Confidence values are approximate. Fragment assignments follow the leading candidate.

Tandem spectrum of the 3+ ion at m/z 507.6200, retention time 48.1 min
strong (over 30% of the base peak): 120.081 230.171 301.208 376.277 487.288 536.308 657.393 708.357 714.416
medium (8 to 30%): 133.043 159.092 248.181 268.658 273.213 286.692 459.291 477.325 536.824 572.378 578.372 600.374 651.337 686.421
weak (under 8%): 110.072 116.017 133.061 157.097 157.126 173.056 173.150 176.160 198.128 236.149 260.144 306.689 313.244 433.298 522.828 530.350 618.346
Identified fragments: 376.277 y1 +K[TMT6plex]; 536.308 y2 +C[Carbamidomethyl]; 268.658 y2++; 651.337 y3 +D; 708.357 y4 +G; 301.208 b1 +[TMT6plex]-A; 487.288 b2 +W; 600.374 b3 +I; 657.393 b4 +G; 714.416 b5 +G; 260.144 y2-NH3++; 273.213 a1; 459.291 a2; 572.378 a3; 686.421 a5; 157.097 internal-GV; 173.056 internal-GD; 133.043 immonium C(cam); 159.092 immonium W; 230.171 cleaved tag
Peptide call: [TMT6plex]-AWIGGVGDC[Carbamidomethyl]K[TMT6plex] (probable, 90%)
Modifications: a TMT 6/10/11-plex tag on the N-terminus, carbamidomethylation on C9 and a TMT 6/10/11-plex tag on K10 | Elemental formula: C62[13C]8H111N15[15N]2O18S | Explained intensity: 81% | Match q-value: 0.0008 | Stretches of unproven order: none

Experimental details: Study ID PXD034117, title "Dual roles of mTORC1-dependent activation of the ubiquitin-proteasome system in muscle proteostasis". Sampled organism(s): Mus musculus. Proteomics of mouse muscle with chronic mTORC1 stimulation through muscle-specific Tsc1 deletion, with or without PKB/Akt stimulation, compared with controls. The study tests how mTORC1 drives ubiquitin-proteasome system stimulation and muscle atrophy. Conditions of this sample: material: skeletal muscle. Digestion was done with trypsin. Instrument | Q Exactive HF.